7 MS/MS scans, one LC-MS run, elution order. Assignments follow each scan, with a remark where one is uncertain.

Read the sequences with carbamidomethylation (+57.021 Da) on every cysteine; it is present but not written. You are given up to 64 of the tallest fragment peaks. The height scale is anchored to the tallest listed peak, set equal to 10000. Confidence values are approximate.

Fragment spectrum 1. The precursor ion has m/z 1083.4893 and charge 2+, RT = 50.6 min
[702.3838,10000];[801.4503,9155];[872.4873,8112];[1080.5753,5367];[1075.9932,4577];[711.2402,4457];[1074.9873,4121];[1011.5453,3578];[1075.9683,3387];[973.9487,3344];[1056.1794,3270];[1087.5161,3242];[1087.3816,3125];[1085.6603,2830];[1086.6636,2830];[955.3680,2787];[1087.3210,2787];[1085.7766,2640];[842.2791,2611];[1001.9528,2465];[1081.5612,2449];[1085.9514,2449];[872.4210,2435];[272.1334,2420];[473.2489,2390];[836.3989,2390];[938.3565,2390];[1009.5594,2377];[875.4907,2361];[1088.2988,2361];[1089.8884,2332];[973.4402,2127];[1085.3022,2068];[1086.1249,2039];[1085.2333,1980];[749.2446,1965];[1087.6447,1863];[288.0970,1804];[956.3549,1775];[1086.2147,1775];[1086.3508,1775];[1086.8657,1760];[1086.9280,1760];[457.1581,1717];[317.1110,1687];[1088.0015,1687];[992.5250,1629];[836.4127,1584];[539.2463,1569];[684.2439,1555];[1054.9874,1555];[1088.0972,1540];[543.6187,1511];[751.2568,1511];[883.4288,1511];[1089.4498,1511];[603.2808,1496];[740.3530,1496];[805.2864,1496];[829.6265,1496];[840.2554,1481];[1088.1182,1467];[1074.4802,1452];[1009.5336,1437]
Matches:
* YGGGCSEMLMAHAVTQLANR (confidence 99%)
Assignments:
[702.3838,10000] y6;[801.4503,9155] y7;[872.4873,8112] y8;[1080.5753,5367] y10;[1075.9932,4577] unknown;[711.2402,4457] b7;[1074.9873,4121] precursor-NH3 2+;[1011.5453,3578] unknown;[1075.9683,3387] unknown;[973.9487,3344] y18 2+ 13C;[1056.1794,3270] unknown;[1087.5161,3242] unknown;[1087.3816,3125] unknown;[1085.6603,2830] unknown;[1086.6636,2830] unknown;[955.3680,2787] b9;[1087.3210,2787] unknown;[1085.7766,2640] unknown;[842.2791,2611] b8;[1001.9528,2465] y19 2+;[1081.5612,2449] unknown;[1085.9514,2449] unknown;[872.4210,2435] unknown;[272.1334,2420] y2-NH3;[473.2489,2390] unknown;[836.3989,2390] unknown;[938.3565,2390] unknown;[1009.5594,2377] y9;[875.4907,2361] unknown;[1088.2988,2361] unknown;[1089.8884,2332] unknown;[973.4402,2127] y18 2+;[1085.3022,2068] unknown;[1086.1249,2039] unknown;[1085.2333,1980] unknown;[749.2446,1965] unknown;[1087.6447,1863] unknown;[288.0970,1804] unknown;[956.3549,1775] unknown;[1086.2147,1775] unknown;[1086.3508,1775] unknown;[1086.8657,1760] unknown;[1086.9280,1760] unknown;[457.1581,1717] unknown;[317.1110,1687] unknown;[1088.0015,1687] unknown;[992.5250,1629] y9-NH3;[836.4127,1584] y15 2+;[539.2463,1569] unknown;[684.2439,1555] unknown;[1054.9874,1555] unknown;[1088.0972,1540] unknown;[543.6187,1511] unknown;[751.2568,1511] unknown;[883.4288,1511] unknown;[1089.4498,1511] unknown;[603.2808,1496] unknown;[740.3530,1496] unknown;[805.2864,1496] unknown;[829.6265,1496] unknown;[840.2554,1481] unknown;[1088.1182,1467] unknown;[1074.4802,1452] precursor-H2O 2+;[1009.5336,1437] unknown

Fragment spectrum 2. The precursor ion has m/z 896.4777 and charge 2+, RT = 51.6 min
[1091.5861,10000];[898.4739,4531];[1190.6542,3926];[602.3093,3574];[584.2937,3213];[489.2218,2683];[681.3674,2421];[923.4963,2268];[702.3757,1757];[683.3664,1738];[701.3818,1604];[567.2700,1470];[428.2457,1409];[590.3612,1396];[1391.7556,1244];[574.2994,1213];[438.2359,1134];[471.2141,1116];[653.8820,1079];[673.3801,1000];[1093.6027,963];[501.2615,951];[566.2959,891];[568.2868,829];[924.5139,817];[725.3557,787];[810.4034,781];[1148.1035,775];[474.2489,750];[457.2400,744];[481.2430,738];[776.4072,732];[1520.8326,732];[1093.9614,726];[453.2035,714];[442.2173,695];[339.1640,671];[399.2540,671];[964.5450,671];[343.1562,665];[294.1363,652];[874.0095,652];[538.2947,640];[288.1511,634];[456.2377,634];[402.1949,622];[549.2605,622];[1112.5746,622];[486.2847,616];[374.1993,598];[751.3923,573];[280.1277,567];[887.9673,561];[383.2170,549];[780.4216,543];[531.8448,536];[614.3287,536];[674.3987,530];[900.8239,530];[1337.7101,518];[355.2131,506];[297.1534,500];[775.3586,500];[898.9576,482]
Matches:
* SSVQSIVPALEIANAHR (confidence 99%)
Assignments:
[1091.5861,10000] y10;[898.4739,4531] unknown;[1190.6542,3926] y11;[602.3093,3574] b6;[584.2937,3213] b6-H2O;[489.2218,2683] b5;[681.3674,2421] y6;[923.4963,2268] y8;[702.3757,1757] unknown;[683.3664,1738] b7-H2O;[701.3818,1604] b7;[567.2700,1470] unknown;[428.2457,1409] internal VQSI;[590.3612,1396] unknown;[1391.7556,1244] b14-H2O;[574.2994,1213] unknown;[438.2359,1134] unknown;[471.2141,1116] b5-H2O;[653.8820,1079] unknown;[673.3801,1000] a7;[1093.6027,963] b11-H2O;[501.2615,951] unknown;[566.2959,891] unknown;[568.2868,829] y5;[924.5139,817] unknown;[725.3557,787] unknown;[810.4034,781] y7;[1148.1035,775] unknown;[474.2489,750] unknown;[457.2400,744] unknown;[481.2430,738] unknown;[776.4072,732] unknown;[1520.8326,732] unknown;[1093.9614,726] unknown;[453.2035,714] unknown;[442.2173,695] unknown;[339.1640,671] unknown;[399.2540,671] unknown;[964.5450,671] b10-H2O;[343.1562,665] unknown;[294.1363,652] unknown;[874.0095,652] unknown;[538.2947,640] unknown;[288.1511,634] unknown;[456.2377,634] unknown;[402.1949,622] b4;[549.2605,622] unknown;[1112.5746,622] unknown;[486.2847,616] unknown;[374.1993,598] a4;[751.3923,573] y14-NH3 2+;[280.1277,567] unknown;[887.9673,561] precursor-NH3 2+;[383.2170,549] y3;[780.4216,543] b8-H2O;[531.8448,536] unknown;[614.3287,536] unknown;[674.3987,530] unknown;[900.8239,530] unknown;[1337.7101,518] unknown;[355.2131,506] unknown;[297.1534,500] unknown;[775.3586,500] unknown;[898.9576,482] unknown

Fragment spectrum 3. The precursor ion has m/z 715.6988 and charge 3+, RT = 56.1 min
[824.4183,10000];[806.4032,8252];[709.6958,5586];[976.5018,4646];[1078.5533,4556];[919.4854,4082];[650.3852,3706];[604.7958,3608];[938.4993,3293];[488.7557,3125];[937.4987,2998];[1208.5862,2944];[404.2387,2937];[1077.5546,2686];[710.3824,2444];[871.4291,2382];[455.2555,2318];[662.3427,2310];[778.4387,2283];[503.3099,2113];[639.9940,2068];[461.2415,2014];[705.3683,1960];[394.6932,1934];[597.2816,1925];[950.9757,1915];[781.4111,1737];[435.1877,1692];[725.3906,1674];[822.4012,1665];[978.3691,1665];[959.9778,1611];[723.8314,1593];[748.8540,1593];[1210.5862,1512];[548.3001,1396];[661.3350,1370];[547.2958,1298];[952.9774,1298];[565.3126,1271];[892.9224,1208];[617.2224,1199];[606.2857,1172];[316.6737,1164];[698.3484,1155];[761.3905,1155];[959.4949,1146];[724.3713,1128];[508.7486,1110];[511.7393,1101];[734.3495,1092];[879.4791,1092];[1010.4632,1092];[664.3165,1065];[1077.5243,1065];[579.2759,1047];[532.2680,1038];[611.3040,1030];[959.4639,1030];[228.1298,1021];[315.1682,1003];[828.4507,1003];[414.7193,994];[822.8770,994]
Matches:
* NLHSITGTLMTD[-18.0106]TQFVSAVK (confidence 75%)
* NLHSITGTLMTDT[-18.0106]QFVSAVK (confidence 10%)
These differ only in where the modification sits.
Assignments, assuming the first:
[824.4183,10000] b8;[806.4032,8252] b8-H2O;[709.6958,5586] precursor-H2O 3+;[976.5018,4646] y9;[1078.5533,4556] unknown;[919.4854,4082] b9-H2O;[650.3852,3706] y6;[604.7958,3608] y11 2+;[938.4993,3293] b9 13C;[488.7557,3125] y9 2+;[937.4987,2998] b9;[1208.5862,2944] y11;[404.2387,2937] y4;[1077.5546,2686] y10;[710.3824,2444] unknown;[871.4291,2382] b16 2+;[455.2555,2318] unknown;[662.3427,2310] unknown;[778.4387,2283] y7;[503.3099,2113] y5;[639.9940,2068] y18 3+;[461.2415,2014] unknown;[705.3683,1960] b7-H2O;[394.6932,1934] unknown;[597.2816,1925] unknown;[950.9757,1915] y18-NH3 2+;[781.4111,1737] unknown;[435.1877,1692] b4-NH3;[725.3906,1674] unknown;[822.4012,1665] unknown;[978.3691,1665] unknown;[959.9778,1611] unknown;[723.8314,1593] unknown;[748.8540,1593] unknown;[1210.5862,1512] unknown;[548.3001,1396] unknown;[661.3350,1370] y12 2+;[547.2958,1298] b5-H2O;[952.9774,1298] unknown;[565.3126,1271] b5;[892.9224,1208] unknown;[617.2224,1199] unknown;[606.2857,1172] unknown;[316.6737,1164] unknown;[698.3484,1155] unknown;[761.3905,1155] unknown;[959.4949,1146] y18 2+;[724.3713,1128] unknown;[508.7486,1110] unknown;[511.7393,1101] unknown;[734.3495,1092] unknown;[879.4791,1092] y8;[1010.4632,1092] unknown;[664.3165,1065] unknown;[1077.5243,1065] unknown;[579.2759,1047] unknown;[532.2680,1038] unknown;[611.3040,1030] unknown;[959.4639,1030] y9-NH3;[228.1298,1021] b2;[315.1682,1003] unknown;[828.4507,1003] unknown;[414.7193,994] unknown;[822.8770,994] unknown

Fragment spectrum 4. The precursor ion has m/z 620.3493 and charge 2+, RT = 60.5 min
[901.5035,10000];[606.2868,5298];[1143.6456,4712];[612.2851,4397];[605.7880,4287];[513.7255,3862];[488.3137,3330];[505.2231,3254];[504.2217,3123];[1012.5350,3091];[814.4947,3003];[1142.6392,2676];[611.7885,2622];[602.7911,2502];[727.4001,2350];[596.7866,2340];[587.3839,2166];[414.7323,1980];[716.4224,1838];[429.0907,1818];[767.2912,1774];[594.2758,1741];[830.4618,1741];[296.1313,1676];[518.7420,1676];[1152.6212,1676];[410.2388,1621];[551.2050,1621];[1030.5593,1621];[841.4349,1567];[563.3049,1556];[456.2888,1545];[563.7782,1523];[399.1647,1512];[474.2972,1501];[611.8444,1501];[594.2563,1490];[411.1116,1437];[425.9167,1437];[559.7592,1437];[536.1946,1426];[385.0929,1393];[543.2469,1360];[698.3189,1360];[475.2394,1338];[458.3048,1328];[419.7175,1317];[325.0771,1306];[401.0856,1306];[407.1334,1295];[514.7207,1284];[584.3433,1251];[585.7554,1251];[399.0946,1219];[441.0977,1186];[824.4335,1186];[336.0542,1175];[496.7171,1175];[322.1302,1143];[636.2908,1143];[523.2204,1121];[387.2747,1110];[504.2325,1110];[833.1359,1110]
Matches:
* PLQANEVSILR (confidence 99%)
Assignments:
[901.5035,10000] y8;[606.2868,5298] unknown;[1143.6456,4712] unknown;[612.2851,4397] unknown;[605.7880,4287] unknown;[513.7255,3862] unknown;[488.3137,3330] y4;[505.2231,3254] unknown;[504.2217,3123] unknown;[1012.5350,3091] y9-NH3;[814.4947,3003] unknown;[1142.6392,2676] y10;[611.7885,2622] unknown;[602.7911,2502] unknown;[727.4001,2350] unknown;[596.7866,2340] unknown;[587.3839,2166] y5;[414.7323,1980] unknown;[716.4224,1838] y6;[429.0907,1818] unknown;[767.2912,1774] unknown;[594.2758,1741] unknown;[830.4618,1741] y7;[296.1313,1676] unknown;[518.7420,1676] unknown;[1152.6212,1676] unknown;[410.2388,1621] b4;[551.2050,1621] unknown;[1030.5593,1621] unknown;[841.4349,1567] unknown;[563.3049,1556] y10-NH3 2+;[456.2888,1545] unknown;[563.7782,1523] unknown;[399.1647,1512] unknown;[474.2972,1501] unknown;[611.8444,1501] precursor-NH3 2+;[594.2563,1490] unknown;[411.1116,1437] unknown;[425.9167,1437] unknown;[559.7592,1437] unknown;[536.1946,1426] unknown;[385.0929,1393] unknown;[543.2469,1360] unknown;[698.3189,1360] unknown;[475.2394,1338] unknown;[458.3048,1328] unknown;[419.7175,1317] unknown;[325.0771,1306] unknown;[401.0856,1306] unknown;[407.1334,1295] unknown;[514.7207,1284] unknown;[584.3433,1251] unknown;[585.7554,1251] unknown;[399.0946,1219] unknown;[441.0977,1186] unknown;[824.4335,1186] unknown;[336.0542,1175] unknown;[496.7171,1175] unknown;[322.1302,1143] unknown;[636.2908,1143] b6-NH3;[523.2204,1121] unknown;[387.2747,1110] unknown;[504.2325,1110] unknown;[833.1359,1110] unknown

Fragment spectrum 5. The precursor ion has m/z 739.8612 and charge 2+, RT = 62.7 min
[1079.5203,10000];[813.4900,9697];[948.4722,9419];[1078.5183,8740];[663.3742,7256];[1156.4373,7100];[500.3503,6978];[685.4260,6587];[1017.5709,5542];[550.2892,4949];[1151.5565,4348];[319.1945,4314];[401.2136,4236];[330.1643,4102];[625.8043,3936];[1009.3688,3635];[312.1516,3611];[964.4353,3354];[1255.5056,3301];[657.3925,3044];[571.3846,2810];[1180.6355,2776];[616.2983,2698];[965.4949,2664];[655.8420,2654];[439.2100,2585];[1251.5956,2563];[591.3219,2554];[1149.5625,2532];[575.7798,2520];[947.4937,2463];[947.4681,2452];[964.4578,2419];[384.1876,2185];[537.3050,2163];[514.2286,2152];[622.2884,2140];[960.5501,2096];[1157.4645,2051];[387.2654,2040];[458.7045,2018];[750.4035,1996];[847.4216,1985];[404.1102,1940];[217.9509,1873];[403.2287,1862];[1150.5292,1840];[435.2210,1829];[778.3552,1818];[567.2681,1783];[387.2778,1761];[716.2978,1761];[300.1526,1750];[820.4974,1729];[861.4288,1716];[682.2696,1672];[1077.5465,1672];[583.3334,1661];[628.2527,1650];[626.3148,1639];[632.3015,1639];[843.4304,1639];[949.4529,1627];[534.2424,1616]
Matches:
* DITAMT[-18.0106]NSLFIDR (confidence 55%)
Assignments:
[1079.5203,10000] y9 13C;[813.4900,9697] unknown;[948.4722,9419] unknown;[1078.5183,8740] y9;[663.3742,7256] y5;[1156.4373,7100] unknown;[500.3503,6978] unknown;[685.4260,6587] unknown;[1017.5709,5542] unknown;[550.2892,4949] y4;[1151.5565,4348] unknown;[319.1945,4314] unknown;[401.2136,4236] unknown;[330.1643,4102] b3;[625.8043,3936] y11 2+;[1009.3688,3635] unknown;[312.1516,3611] b3-H2O;[964.4353,3354] unknown;[1255.5056,3301] unknown;[657.3925,3044] unknown;[571.3846,2810] unknown;[1180.6355,2776] unknown;[616.2983,2698] unknown;[965.4949,2664] unknown;[655.8420,2654] unknown;[439.2100,2585] unknown;[1251.5956,2563] unknown;[591.3219,2554] unknown;[1149.5625,2532] y10;[575.7798,2520] unknown;[947.4937,2463] y8;[947.4681,2452] unknown;[964.4578,2419] unknown;[384.1876,2185] unknown;[537.3050,2163] unknown;[514.2286,2152] b5-H2O;[622.2884,2140] unknown;[960.5501,2096] unknown;[1157.4645,2051] unknown;[387.2654,2040] unknown;[458.7045,2018] unknown;[750.4035,1996] y6;[847.4216,1985] y7-NH3;[404.1102,1940] unknown;[217.9509,1873] unknown;[403.2287,1862] y3;[1150.5292,1840] unknown;[435.2210,1829] unknown;[778.3552,1818] unknown;[567.2681,1783] unknown;[387.2778,1761] unknown;[716.2978,1761] unknown;[300.1526,1750] unknown;[820.4974,1729] unknown;[861.4288,1716] unknown;[682.2696,1672] unknown;[1077.5465,1672] unknown;[583.3334,1661] unknown;[628.2527,1650] unknown;[626.3148,1639] unknown;[632.3015,1639] unknown;[843.4304,1639] unknown;[949.4529,1627] unknown;[534.2424,1616] unknown

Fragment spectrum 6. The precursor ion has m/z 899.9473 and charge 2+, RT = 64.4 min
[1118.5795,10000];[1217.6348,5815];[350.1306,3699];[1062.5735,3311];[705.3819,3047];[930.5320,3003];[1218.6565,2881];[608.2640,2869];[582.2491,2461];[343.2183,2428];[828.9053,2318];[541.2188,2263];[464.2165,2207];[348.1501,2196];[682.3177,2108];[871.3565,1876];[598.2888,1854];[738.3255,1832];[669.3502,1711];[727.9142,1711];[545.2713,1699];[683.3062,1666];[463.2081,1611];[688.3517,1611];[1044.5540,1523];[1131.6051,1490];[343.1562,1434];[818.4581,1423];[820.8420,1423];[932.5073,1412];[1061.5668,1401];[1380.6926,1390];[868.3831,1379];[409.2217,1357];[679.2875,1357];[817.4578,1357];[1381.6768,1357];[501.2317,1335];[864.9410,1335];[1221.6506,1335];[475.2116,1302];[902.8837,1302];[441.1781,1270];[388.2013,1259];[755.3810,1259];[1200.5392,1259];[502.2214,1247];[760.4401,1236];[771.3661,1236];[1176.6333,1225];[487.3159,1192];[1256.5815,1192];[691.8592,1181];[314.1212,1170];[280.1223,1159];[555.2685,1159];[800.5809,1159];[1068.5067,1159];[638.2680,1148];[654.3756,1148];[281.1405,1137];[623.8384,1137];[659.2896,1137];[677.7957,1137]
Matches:
* DFSIYGGELGPTMK[+43.0058]LK (confidence 20%)
* DFSIYGGELGPTMKLK[+43.0058] (confidence 20%)
These differ only in where the modification sits.
Assignments, assuming the first:
[1118.5795,10000] unknown;[1217.6348,5815] unknown;[350.1306,3699] b3;[1062.5735,3311] unknown;[705.3819,3047] unknown;[930.5320,3003] y8;[1218.6565,2881] unknown;[608.2640,2869] b5-H2O;[582.2491,2461] unknown;[343.2183,2428] unknown;[828.9053,2318] unknown;[541.2188,2263] unknown;[464.2165,2207] unknown;[348.1501,2196] unknown;[682.3177,2108] unknown;[871.3565,1876] unknown;[598.2888,1854] unknown;[738.3255,1832] unknown;[669.3502,1711] unknown;[727.9142,1711] unknown;[545.2713,1699] unknown;[683.3062,1666] b6;[463.2081,1611] unknown;[688.3517,1611] unknown;[1044.5540,1523] unknown;[1131.6051,1490] unknown;[343.1562,1434] unknown;[818.4581,1423] y7 13C;[820.8420,1423] unknown;[932.5073,1412] unknown;[1061.5668,1401] unknown;[1380.6926,1390] unknown;[868.3831,1379] unknown;[409.2217,1357] unknown;[679.2875,1357] unknown;[817.4578,1357] y7;[1381.6768,1357] unknown;[501.2317,1335] unknown;[864.9410,1335] unknown;[1221.6506,1335] unknown;[475.2116,1302] unknown;[902.8837,1302] unknown;[441.1781,1270] unknown;[388.2013,1259] unknown;[755.3810,1259] unknown;[1200.5392,1259] unknown;[502.2214,1247] unknown;[760.4401,1236] y6;[771.3661,1236] unknown;[1176.6333,1225] unknown;[487.3159,1192] unknown;[1256.5815,1192] unknown;[691.8592,1181] unknown;[314.1212,1170] unknown;[280.1223,1159] unknown;[555.2685,1159] unknown;[800.5809,1159] unknown;[1068.5067,1159] unknown;[638.2680,1148] unknown;[654.3756,1148] unknown;[281.1405,1137] unknown;[623.8384,1137] unknown;[659.2896,1137] unknown;[677.7957,1137] unknown

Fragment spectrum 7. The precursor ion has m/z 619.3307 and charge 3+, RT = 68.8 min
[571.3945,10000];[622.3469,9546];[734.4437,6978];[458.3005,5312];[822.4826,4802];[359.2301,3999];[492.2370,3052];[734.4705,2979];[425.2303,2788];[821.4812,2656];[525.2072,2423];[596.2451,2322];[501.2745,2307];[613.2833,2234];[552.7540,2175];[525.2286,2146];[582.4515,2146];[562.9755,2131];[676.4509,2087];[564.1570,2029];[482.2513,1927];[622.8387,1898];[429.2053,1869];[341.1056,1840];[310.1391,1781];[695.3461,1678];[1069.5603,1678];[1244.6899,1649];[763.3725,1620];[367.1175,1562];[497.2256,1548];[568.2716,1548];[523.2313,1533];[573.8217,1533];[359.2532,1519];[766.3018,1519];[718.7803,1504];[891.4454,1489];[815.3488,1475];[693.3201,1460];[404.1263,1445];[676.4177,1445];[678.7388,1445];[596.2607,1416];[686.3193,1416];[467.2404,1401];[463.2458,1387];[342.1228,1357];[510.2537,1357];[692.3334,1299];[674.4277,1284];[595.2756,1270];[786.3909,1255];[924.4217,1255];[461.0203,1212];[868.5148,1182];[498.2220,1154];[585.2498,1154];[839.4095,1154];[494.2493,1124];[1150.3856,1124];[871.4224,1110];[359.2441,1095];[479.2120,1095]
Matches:
* AANN[+0.9840]GALPPDLSYIVLAR (confidence 75%)
* AAN[+0.9840]NGALPPDLSYIVLAR (confidence 15%)
These differ only in where the modification sits.
Assignments, assuming the first:
[571.3945,10000] y5;[622.3469,9546] y11 2+;[734.4437,6978] y6;[458.3005,5312] y4;[822.4826,4802] unknown;[359.2301,3999] unknown;[492.2370,3052] unknown;[734.4705,2979] unknown;[425.2303,2788] unknown;[821.4812,2656] y7;[525.2072,2423] unknown;[596.2451,2322] unknown;[501.2745,2307] unknown;[613.2833,2234] b7;[552.7540,2175] unknown;[525.2286,2146] unknown;[582.4515,2146] unknown;[562.9755,2131] unknown;[676.4509,2087] unknown;[564.1570,2029] unknown;[482.2513,1927] unknown;[622.8387,1898] unknown;[429.2053,1869] unknown;[341.1056,1840] unknown;[310.1391,1781] unknown;[695.3461,1678] unknown;[1069.5603,1678] unknown;[1244.6899,1649] unknown;[763.3725,1620] unknown;[367.1175,1562] unknown;[497.2256,1548] unknown;[568.2716,1548] unknown;[523.2313,1533] unknown;[573.8217,1533] y10 2+;[359.2532,1519] unknown;[766.3018,1519] unknown;[718.7803,1504] unknown;[891.4454,1489] unknown;[815.3488,1475] unknown;[693.3201,1460] b8-NH3;[404.1263,1445] unknown;[676.4177,1445] unknown;[678.7388,1445] unknown;[596.2607,1416] b7-NH3;[686.3193,1416] unknown;[467.2404,1401] unknown;[463.2458,1387] internal SYIV;[342.1228,1357] unknown;[510.2537,1357] unknown;[692.3334,1299] b8-H2O;[674.4277,1284] unknown;[595.2756,1270] b7-H2O;[786.3909,1255] unknown;[924.4217,1255] unknown;[461.0203,1212] unknown;[868.5148,1182] unknown;[498.2220,1154] unknown;[585.2498,1154] unknown;[839.4095,1154] unknown;[494.2493,1124] unknown;[1150.3856,1124] unknown;[871.4224,1110] unknown;[359.2441,1095] y3;[479.2120,1095] unknown

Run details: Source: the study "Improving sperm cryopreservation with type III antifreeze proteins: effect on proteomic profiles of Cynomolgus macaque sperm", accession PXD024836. The sample: organism: Macaca fascicularis; material: sperm. Peptides were produced with trypsin as the protease. MS instrument: timsTOF Pro.